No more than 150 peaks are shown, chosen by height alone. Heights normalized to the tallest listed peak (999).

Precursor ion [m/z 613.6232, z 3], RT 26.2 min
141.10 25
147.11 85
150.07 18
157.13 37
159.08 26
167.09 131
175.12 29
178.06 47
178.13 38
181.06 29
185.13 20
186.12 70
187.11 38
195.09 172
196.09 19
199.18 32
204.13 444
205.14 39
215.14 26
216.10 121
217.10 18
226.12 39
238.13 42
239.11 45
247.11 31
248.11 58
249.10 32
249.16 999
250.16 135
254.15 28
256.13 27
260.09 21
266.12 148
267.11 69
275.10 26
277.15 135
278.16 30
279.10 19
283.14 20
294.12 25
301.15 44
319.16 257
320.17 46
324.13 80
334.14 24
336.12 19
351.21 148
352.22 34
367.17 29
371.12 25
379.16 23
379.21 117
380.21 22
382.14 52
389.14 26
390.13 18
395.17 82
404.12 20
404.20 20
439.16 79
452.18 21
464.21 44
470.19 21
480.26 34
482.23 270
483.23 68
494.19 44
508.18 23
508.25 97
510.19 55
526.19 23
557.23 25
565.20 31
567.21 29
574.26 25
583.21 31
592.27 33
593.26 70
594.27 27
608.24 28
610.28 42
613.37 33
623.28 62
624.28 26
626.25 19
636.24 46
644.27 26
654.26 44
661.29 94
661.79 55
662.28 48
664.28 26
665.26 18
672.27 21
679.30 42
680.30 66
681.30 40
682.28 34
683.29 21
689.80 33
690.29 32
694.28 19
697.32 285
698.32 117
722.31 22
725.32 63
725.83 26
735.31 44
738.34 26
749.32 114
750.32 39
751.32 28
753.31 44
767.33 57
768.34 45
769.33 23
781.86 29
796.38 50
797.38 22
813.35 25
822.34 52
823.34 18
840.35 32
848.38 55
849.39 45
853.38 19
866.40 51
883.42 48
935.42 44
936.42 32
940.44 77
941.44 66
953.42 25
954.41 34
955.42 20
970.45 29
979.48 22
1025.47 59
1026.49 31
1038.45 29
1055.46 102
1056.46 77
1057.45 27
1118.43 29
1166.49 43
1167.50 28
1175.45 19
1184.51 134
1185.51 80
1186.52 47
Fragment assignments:
- y1, 147.11
- y2, 204.13
- y3, 319.16
- y4, 482.23
- y5, 610.28
- y6, 697.32
- y7, 796.38
- y8, 883.42
- y9, 940.44
- y10, 1055.46
- y11, 1184.51
- y12^2+, 661.29
- y13^2+, 689.80
- y14^2+, 725.32
- y15^2+, 781.86
- b2, 277.15
- y2-H2O, 186.12
- y2-NH3, 187.11
- y3-H2O, 301.15
- y4-H2O, 464.21
- y5-H2O, 592.27
- y5-NH3, 593.26
- y6-H2O, 679.30
- y11-H2O, 1166.49
- b10-H2O, 1025.47
- a2, 249.16
- int IA-CO, 157.13
- int GH-CO, 167.09
- int IA, 185.13
- int GH, 195.09
- int SQ, 216.10
- int HE-CO, 239.11
- int HE-H2O, 249.10
- int DGS, 260.09
- int AGH, 266.12
- int HE, 267.11
- int YD, 279.10
- int GHE, 324.13
- int YDG, 336.12
- int SQY, 379.16
- int IAGH, 379.21
- int HED, 382.14
- int AGHE, 395.17
- int GHED, 439.16
- int SQYD, 494.19
- int GH isotope, 196.09
- y2 isotope, 205.14
- int SQ isotope, 217.10
- a2 isotope, 250.16
- b2 isotope, 278.16
- y3 isotope, 320.17
- int IAGH isotope, 380.21
- y4 isotope, 483.23
- y5-NH3 isotope, 594.27
- y12^2+ isotope, 661.79
- y6 isotope, 698.32
- y7 isotope, 797.38
- y9 isotope, 941.44
- y10 isotope, 1056.46
- y11-H2O isotope, 1167.50
- y11 isotope, 1185.51
- y11 2nd isotope, 1186.52
Suggested sequence: YIIAGHEDGSVSQYDGK (confidence 99%)
Formula: C80H119N21O29 | Monoisotopic mass: 1837.8483 Da | Intensity explained: 66% | Backbone bonds with an ion: 15 of 16 | Neutral mass: 1837.848 Da

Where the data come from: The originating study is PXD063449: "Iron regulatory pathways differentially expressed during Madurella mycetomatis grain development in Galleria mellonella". Source species: Madurella mycetomatis. Madurella mycetomatis grain formation was studied in a Galleria mellonella larval infection model by transcriptomics. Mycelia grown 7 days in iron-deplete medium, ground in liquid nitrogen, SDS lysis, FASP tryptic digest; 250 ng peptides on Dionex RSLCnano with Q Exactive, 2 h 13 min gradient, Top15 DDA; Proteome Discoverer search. Conditions of this sample: strain: MM55; material: mycelia; treatment: iron limitation; time: 7 days; medium: iron-deplete yeast nitrogen base with glucose and glutamine, pH 6.5; extract: SDS lysate, FASP tryptic digest. The digest was prepared with trypsin. Fragmentation by HCD; spectra measured on Q Exactive.